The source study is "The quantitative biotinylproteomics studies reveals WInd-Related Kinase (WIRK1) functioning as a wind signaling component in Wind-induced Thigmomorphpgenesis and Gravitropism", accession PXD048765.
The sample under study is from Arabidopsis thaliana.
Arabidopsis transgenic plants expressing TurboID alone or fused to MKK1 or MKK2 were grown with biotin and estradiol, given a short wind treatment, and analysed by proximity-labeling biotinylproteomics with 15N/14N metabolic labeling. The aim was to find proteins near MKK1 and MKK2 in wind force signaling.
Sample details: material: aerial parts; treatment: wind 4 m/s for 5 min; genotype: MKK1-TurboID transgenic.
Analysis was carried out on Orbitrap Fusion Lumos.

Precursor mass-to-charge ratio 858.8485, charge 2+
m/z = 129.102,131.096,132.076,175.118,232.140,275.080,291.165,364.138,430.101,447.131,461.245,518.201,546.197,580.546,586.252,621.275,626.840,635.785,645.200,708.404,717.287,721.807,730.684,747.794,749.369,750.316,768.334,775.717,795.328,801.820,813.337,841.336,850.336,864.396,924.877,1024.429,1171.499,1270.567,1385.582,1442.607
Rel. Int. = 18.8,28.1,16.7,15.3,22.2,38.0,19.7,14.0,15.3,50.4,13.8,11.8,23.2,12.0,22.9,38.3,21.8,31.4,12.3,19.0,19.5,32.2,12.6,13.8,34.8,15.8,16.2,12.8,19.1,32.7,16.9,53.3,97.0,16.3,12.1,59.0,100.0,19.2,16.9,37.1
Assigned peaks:
- 175.12: y1+ +R
- 232.14: y2+ +G
- 461.25: y4+ +TQ
- 621.28: y5+ +C[Carbamidomethyl]
- 749.37: y6+ +K
- 864.40: y7+ +D
- 1024.43: y8+ +C[Carbamidomethyl]
- 1171.50: y9+ +F
- 586.25: y9++
- 1270.57: y10+ +V
- 635.79: y10++
- 1385.58: y11+ +D
- 1442.61: y12+ +G
- 721.81: y12++
- 801.82: y13++ +C[Carbamidomethyl]
- 275.08: b2+ +NC[Carbamidomethyl]
- 447.13: b4+ +GD
- 546.20: b5+ +V
- 430.10: b4-NH3+
- 518.20: a5+
- 850.34: prec-NH3++
Potential peptides:
1. NC[Carbamidomethyl]GDVFC[Carbamidomethyl]DKC[Carbamidomethyl]TQGR (prob. 0.99)
Calculated monoisotopic mass: 1715.6814 Da
Error: +0.6 ppm
Cleavages seen: 12 of 13
From protein: Protein FREE1 (FREE1, Q9ASS2)
Taxon: Arabidopsis thaliana
Observed mass: 1715.682 Da